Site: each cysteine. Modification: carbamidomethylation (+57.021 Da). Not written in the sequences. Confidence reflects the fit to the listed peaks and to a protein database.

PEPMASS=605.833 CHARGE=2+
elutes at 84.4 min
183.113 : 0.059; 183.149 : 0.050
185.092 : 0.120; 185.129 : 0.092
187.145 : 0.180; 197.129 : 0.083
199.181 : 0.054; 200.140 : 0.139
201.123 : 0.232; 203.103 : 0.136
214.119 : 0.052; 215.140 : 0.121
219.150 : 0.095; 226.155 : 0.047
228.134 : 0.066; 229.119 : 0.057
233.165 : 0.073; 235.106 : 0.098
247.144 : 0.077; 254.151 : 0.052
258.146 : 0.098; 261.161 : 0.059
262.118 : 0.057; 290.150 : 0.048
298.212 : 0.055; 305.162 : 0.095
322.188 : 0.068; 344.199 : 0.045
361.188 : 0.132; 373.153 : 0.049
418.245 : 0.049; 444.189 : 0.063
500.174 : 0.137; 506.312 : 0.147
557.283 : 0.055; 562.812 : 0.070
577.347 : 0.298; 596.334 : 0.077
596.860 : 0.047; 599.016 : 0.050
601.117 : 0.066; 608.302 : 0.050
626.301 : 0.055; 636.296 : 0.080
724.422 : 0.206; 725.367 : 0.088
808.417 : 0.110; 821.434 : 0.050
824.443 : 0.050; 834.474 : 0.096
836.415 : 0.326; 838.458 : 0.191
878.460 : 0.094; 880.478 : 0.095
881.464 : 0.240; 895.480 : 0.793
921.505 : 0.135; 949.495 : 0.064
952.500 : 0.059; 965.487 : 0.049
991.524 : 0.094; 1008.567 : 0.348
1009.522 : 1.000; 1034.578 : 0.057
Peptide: TTIGNFAALFR
Estimated confidence: 99%
Molecular formula: C56H87N15O15; Monoisotopic mass: 1209.6506 Da; Bond coverage: 7 of 10; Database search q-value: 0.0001; Order not fixed by the main ion series: A8-L9, F10-R11
Matched peaks:
183.113 : 0.059 <?>; 183.149 : 0.050 <?>
185.092 : 0.120 <b2-H2O>; 185.129 : 0.092 <?>
187.145 : 0.180 <?>; 197.129 : 0.083 <?>
199.181 : 0.054 <?>; 200.140 : 0.139 <?>
201.123 : 0.232 <?>; 203.103 : 0.136 <b2>
214.119 : 0.052 <?>; 215.140 : 0.121 <?>
219.150 : 0.095 <?>; 226.155 : 0.047 <?>
228.134 : 0.066 <?>; 229.119 : 0.057 <?>
233.165 : 0.073 <?>; 235.106 : 0.098 <?>
247.144 : 0.077 <?>; 254.151 : 0.052 <?>
258.146 : 0.098 <?>; 261.161 : 0.059 <?>
262.118 : 0.057 <?>; 290.150 : 0.048 <FAA internal>
298.212 : 0.055 <?>; 305.162 : 0.095 <y2-NH3>
322.188 : 0.068 <y2>; 344.199 : 0.045 <?>
361.188 : 0.132 <?>; 373.153 : 0.049 <?>
418.245 : 0.049 <y3-NH3>; 444.189 : 0.063 <?>
500.174 : 0.137 <?>; 506.312 : 0.147 <y4>
557.283 : 0.055 <?>; 562.812 : 0.070 <?>
577.347 : 0.298 <y5>; 596.334 : 0.077 <?>
596.860 : 0.047 <?>; 599.016 : 0.050 <?>
601.117 : 0.066 <?>; 608.302 : 0.050 <?>
626.301 : 0.055 <?>; 636.296 : 0.080 <?>
724.422 : 0.206 <y6>; 725.367 : 0.088 <?>
808.417 : 0.110 <?>; 821.434 : 0.050 <y7-NH3>
824.443 : 0.050 <?>; 834.474 : 0.096 <?>
836.415 : 0.326 <?>; 838.458 : 0.191 <y7>
878.460 : 0.094 <y8-NH3>; 880.478 : 0.095 <?>
881.464 : 0.240 <?>; 895.480 : 0.793 <y8>
921.505 : 0.135 <?>; 949.495 : 0.064 <?>
952.500 : 0.059 <?>; 965.487 : 0.049 <?>
991.524 : 0.094 <?>; 1008.567 : 0.348 <y9>
1009.522 : 1.000 <?>; 1034.578 : 0.057 <?>

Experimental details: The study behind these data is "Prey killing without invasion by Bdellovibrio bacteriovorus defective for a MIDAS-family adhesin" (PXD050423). Experimental condition: organism: Escherichia coli prey with Bdellovibrio bacteriovorus predator; strain: B. bacteriovorus HD100 Δbd0875 on E. coli S17-1; material: empty bdelloplasts enriched by Percoll gradient; genotype: predator deletion of bd0875 (MIDAS adhesin). Digest: trypsin. Mass spectrometer: Q Exactive. Fragmentation method: HCD.